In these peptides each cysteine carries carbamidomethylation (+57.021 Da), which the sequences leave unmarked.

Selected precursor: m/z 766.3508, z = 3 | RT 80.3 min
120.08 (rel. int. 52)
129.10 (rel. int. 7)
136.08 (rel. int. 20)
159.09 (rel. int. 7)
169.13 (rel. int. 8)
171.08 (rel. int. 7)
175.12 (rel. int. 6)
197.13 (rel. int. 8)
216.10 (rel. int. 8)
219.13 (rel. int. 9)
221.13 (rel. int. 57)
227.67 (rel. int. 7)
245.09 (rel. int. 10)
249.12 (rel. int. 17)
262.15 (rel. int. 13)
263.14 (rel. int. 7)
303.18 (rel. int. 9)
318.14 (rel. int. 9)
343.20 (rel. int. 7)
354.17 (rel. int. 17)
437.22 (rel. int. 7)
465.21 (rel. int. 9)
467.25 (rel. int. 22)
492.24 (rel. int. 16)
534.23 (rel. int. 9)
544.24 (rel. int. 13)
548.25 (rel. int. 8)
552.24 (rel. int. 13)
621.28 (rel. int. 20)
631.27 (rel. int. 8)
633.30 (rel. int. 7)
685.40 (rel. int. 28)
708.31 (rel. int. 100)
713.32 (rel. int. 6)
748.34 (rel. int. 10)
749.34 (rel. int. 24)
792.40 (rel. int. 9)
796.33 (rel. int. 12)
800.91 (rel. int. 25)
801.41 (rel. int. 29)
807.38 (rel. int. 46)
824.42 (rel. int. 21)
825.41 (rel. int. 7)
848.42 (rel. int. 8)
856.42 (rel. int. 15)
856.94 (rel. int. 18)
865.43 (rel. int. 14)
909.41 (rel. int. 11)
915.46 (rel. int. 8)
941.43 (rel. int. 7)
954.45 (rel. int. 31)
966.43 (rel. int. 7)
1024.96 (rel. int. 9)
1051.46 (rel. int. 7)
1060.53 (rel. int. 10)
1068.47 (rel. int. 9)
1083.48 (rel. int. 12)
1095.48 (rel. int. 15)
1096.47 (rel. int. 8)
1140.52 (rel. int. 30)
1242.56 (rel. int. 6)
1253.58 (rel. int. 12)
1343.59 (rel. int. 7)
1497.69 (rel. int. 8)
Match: TFP(+15.99)GFFSPM(+15.99)LGEFVSETESR
Est. probability: 45%
Next best: TFP(+15.99)GFFSP(+15.99)MLGEFVSETESR (prob. 30%)
The peaks do not settle the modification site.
Precursor neutral mass: 2296.031 Da
Fragment annotation for the leading candidate: 175.12 (y1); 262.15 (y2); 492.24 (y4); 621.28 (y5); 708.31 (y6); 807.38 (y7); 954.45 (y8); 1083.48 (y9); 1140.52 (y10); 1253.58 (y11); 1497.69 (y13); 749.34 (y13++); 1024.96 (y18++); 249.12 (b2); 713.32 (b6); 1343.59 (b12); 548.25 (b5-H2O); 221.13 (a2); 171.08 (int P(+15.99)G); 245.09 (int PM(+15.99)); 318.14 (int FP(+15.99)G); 465.21 (int FP(+15.99)GF); 544.24 (int PM(+15.99)LGE); 552.24 (int P(+15.99)GFFS); 120.08 (F immonium)

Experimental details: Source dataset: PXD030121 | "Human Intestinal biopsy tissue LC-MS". Sample origin: Homo sapiens. Conditions of this sample: material: colon biopsy tissue; clinical group: severe ulcerative colitis; treatment: none (no infliximab history). The peptides result from digestion with trypsin. Run on Orbitrap Exploris 480, fragmented with HCD.